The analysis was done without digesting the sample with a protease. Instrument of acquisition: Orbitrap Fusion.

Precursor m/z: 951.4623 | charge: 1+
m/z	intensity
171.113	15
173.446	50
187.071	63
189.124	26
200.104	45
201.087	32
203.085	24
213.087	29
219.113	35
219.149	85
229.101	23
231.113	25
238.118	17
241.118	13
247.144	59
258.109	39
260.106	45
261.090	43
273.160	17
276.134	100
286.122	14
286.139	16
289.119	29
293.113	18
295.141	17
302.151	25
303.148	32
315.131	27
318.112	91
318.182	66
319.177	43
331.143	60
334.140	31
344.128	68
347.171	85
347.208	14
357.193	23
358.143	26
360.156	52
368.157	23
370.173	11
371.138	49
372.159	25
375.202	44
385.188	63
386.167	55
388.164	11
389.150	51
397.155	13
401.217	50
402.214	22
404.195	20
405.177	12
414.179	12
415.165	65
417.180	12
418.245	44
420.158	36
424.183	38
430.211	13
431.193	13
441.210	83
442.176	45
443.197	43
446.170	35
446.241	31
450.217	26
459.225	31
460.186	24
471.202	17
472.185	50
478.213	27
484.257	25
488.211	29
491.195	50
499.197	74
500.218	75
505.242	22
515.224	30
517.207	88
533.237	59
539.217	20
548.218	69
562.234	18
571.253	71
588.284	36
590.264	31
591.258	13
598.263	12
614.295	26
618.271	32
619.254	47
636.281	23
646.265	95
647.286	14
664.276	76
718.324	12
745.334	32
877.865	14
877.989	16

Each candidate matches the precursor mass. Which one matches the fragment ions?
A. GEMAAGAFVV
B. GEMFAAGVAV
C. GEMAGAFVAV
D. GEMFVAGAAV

C
Counting the matched b and y ions gives 5 for A, 4 for B, 7 for C and 3 for D.

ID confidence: 0.99
Identified fragments:
y2: 189.124
b2: 187.071
b3: 318.112
b4: 389.150
b5: 446.170
b6: 517.207
b7: 664.276
y2-H2O: 171.113
b6-H2O: 499.197
b7-H2O: 646.265
b8-H2O: 745.334
a7: 636.281